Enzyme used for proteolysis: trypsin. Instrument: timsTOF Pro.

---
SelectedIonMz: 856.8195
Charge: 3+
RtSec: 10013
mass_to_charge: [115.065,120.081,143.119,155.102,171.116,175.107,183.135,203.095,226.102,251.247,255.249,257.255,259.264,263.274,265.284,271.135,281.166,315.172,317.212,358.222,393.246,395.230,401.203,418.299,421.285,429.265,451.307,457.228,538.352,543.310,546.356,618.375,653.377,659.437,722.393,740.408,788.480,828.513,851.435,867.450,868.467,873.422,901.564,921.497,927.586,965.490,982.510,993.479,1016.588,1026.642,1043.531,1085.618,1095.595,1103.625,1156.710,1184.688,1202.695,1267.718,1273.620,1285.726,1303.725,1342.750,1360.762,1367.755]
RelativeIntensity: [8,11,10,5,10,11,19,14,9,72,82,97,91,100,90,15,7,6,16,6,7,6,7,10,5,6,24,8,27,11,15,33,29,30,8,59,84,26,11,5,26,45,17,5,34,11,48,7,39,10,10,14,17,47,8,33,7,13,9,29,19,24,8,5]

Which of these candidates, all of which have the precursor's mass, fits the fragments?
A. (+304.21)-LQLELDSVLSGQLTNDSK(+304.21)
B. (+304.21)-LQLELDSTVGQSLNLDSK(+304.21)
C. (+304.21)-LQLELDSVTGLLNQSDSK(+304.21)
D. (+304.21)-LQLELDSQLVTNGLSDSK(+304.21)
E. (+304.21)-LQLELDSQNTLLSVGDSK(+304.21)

C. Counting the matched b and y ions gives 11 for A, 11 for B, 15 for C, 10 for D and 9 for E.

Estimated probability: 0.99
Matched peaks: 418.30: b1 | 538.35: y2 | 546.36: b2 | 653.38: y3 | 659.44: b3 | 722.39: y4-H2O | 740.41: y4 | 788.48: b4 | 851.44: y5-NH3 | 868.47: y5 | 901.56: b5 | 965.49: y6-NH3 | 982.51: y6 | 1016.59: b6 | 1085.62: b7-H2O | 1095.60: y7 | 1103.63: b7 | 1184.69: b8-H2O | 1202.70: b8 | 1285.73: b9-H2O | 1342.75: b10-H2O | 1360.76: b10